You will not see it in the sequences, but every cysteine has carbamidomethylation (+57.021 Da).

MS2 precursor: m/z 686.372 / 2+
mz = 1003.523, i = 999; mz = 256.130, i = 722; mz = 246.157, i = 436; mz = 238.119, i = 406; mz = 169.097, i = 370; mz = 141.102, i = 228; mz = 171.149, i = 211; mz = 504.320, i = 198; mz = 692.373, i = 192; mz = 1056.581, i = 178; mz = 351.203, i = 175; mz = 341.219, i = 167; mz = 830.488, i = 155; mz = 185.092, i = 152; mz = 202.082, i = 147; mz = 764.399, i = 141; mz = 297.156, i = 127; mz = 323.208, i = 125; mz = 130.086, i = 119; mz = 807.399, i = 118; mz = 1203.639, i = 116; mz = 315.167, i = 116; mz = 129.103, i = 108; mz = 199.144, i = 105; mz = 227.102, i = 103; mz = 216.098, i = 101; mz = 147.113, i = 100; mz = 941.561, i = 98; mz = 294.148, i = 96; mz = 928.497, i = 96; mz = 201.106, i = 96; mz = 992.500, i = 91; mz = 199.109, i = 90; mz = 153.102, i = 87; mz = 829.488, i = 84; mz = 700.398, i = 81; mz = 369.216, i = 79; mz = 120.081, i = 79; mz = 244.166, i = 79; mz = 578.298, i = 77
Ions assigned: y2 +AR (246.16); y6 (692.37); y7 +D (807.40); y9 +PV (1003.52); y11 +SL (1203.64); b2 +PA (169.10); b3 +S (256.13); b4 +L (369.22); b3-18 (238.12); b4-18 (351.20); a2 (141.10); a4 (341.22); imm. F (120.08)
Proposed sequence: PASLPVDFAIDAR (99%)
Modified residues: none | Share of listed intensity explained: 56% | Bond coverage: 6 of 12 | Taxon: Homo sapiens | Observed mass: 1370.729 Da | Order not shown by the fragments: P1-A2, P5-V6, F8-D11, A12-R13

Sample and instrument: The sample was taken from Homo sapiens. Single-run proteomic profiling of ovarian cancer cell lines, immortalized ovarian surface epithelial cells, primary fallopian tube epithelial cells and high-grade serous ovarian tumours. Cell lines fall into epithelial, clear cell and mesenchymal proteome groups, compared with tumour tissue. Recorded for this sample: material: cell line; strain: CAOV3. Ions fragmented via HCD.